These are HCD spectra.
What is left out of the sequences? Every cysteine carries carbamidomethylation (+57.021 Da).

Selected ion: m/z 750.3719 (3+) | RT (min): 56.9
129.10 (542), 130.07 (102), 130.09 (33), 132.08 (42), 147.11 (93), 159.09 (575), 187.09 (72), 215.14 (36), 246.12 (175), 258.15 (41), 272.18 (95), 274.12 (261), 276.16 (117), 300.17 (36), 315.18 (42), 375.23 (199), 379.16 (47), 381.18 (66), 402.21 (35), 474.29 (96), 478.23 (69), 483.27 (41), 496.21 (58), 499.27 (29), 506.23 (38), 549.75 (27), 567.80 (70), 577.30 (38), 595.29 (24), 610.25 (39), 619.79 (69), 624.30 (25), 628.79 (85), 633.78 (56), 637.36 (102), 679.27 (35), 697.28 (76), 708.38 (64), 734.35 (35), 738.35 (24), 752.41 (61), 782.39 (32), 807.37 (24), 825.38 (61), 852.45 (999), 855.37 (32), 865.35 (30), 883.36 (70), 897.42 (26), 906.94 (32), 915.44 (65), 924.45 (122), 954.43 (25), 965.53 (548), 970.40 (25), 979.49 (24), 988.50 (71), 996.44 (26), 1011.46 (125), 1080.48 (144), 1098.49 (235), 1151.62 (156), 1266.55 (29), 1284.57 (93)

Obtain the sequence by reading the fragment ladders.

For precursor m/z 750.3719 and charge 3+: neutral mass 2248.094 Da.

In the y series, reading runs from the C-terminus and begins at water plus a proton (19.018):
y1 147.11: +128.09 = K
y2 276.16: +129.05 = E
y3 375.23: +99.07 = V
y4 474.29: +99.06 = V
y5 637.36: +163.07 = Y
y7 852.45: +215.09 = a gap that may be N + T, or Q + S (this step gives no order)
y8 965.53: +113.08 = L/I
y9 1151.62: +186.09 = W
How far from the last y ion to MH+? 1097.48 = an open gap

b ladder, starting at 1.007 for a proton, read from the N-terminus:
b2 274.12: +273.11 = a gap that may be C(+57.02) + L/I, or S + W (this step gives no order)
b3 402.21: +128.09 = K
b4 499.27: +97.06 = P
b? 782.39: +283.12 = a gap that may be P + W (this step gives no order)
b? 897.42: +115.03 = D
b? 954.43: +57.01 = G
b? 1011.46: +57.03 = G
b? 1098.49: +87.03 = S
b? 1284.57: +186.08 = W

Reading, N- to C-terminus: (273.11 Da)KP(283.12 Da)DGGSWL(215.09 Da)YVVEK (unresolved stretches are given as masses). I and L are not distinguished.

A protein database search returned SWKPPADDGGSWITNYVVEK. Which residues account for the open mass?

273.11 Da is SW, whose residues add up to 273.111.
283.12 Da is PAD, whose residues add up to 283.117.
215.09 Da is TN, whose residues add up to 215.091.
Calculated mass 2248.080 Da; observed 2248.094 Da.

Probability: 0.99
Annotated peaks: 129.10 y_1-H2O | 130.09 y_1-NH3 | 147.11 y_1 | 159.09 immonium W | 215.14 internal IT | 246.12 a_2 | 258.15 y_2-H2O | 272.18 internal WI-CO | 274.12 b_2 | 276.16 y_2 | 300.17 internal WI | 315.18 internal WK | 375.23 y_3 | 379.16 internal TNY | 381.18 internal PPAD | 402.21 b_3 | 474.29 y_4 | 478.23 internal TNYV | 483.27 y_8++ | 496.21 internal PPADD | 499.27 b_4 | 506.23 b_10++ | 549.75 b_11++ | 567.80 y_9-NH3++ | 633.78 b_12-H2O++ | 637.36 y_5 | 782.39 b_7 | 852.45 y_7 | 897.42 b_8 | 915.44 y_17-H2O++ | 924.45 y_17++ | 954.43 b_9 | 965.53 y_8 | 979.49 y_18-H2O++ | 988.50 y_18++ | 1011.46 b_10 | 1080.48 b_11-H2O | 1098.49 b_11 | 1151.62 y_9 | 1266.55 b_12-H2O | 1284.57 b_12